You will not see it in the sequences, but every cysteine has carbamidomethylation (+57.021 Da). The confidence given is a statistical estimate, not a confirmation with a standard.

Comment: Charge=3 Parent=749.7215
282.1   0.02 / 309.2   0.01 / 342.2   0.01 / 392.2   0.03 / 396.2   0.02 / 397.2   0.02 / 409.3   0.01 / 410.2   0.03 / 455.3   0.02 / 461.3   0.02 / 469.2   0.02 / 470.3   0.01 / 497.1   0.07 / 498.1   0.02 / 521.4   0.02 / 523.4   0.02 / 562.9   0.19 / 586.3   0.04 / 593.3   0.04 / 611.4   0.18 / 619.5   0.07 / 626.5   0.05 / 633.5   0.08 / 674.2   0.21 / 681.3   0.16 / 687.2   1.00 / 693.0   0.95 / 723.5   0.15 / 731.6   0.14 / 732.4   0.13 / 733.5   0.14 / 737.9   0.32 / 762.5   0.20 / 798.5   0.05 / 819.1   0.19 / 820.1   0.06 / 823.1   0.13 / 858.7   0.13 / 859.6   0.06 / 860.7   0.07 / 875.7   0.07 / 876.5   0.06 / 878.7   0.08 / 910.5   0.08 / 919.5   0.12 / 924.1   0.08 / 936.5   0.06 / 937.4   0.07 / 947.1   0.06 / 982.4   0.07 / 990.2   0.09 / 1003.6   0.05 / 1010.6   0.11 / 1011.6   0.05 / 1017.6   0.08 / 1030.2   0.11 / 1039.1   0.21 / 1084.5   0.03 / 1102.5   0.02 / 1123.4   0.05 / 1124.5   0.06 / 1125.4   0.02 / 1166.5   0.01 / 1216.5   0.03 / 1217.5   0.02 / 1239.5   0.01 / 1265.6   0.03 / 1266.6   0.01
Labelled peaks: 392.2 is y3-18 | 410.2 is y3 | 497.1 is y4 | 498.1 is y4+i | 593.3 is y5-18 | 611.4 is y5 | 633.5 is b11^2 | 687.2 is y17-18^3 | 693.0 is y17^3 | 762.5 is b13^2 | 819.1 is b14^2 | 910.5 is b16-18^2 | 919.5 is b16^2 | 982.4 is y8 | 1003.6 is b9 | 1030.2 is y17-18^2 | 1039.1 is y17^2 | 1265.6 is b11 | 1266.6 is b11+i
Interpretation: GIPVELWAHYVEELNSTQR(+6)
Assignment confidence: 99%
Close rivals: none
Modifications: a heavy SILAC label on R19 | Precursor mass error: -0.0 ppm | Share of listed intensity explained: 51% | Backbone bonds with an ion: 7 of 18

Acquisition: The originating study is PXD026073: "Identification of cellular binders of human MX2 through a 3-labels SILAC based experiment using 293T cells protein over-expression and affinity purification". Taxonomy: Homo sapiens. Sample details: strain: 293T; material: cell lysate; extract: streptavidin affinity purification. Enzymatic digestion was performed using trypsin. Acquisition was done on LTQ Orbitrap Velos. The fragment scans are low resolution (about ±0.5 m/z).